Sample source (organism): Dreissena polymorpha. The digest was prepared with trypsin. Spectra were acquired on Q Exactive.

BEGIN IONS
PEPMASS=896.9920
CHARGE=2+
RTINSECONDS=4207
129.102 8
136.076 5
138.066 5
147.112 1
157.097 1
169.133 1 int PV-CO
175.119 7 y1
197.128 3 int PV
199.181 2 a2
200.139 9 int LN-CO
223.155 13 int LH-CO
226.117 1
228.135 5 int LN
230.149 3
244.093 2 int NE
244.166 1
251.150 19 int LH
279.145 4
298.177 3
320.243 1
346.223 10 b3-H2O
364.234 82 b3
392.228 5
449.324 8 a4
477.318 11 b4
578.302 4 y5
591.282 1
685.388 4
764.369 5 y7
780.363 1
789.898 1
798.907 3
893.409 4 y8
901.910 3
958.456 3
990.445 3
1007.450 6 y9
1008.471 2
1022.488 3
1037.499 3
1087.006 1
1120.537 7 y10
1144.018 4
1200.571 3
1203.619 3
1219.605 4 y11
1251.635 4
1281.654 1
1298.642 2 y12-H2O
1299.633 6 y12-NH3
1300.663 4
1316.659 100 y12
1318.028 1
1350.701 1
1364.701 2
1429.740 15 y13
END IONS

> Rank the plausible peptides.
* LLHLPVLNEGEAFANR (0.99)

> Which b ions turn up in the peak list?
b3 and b4.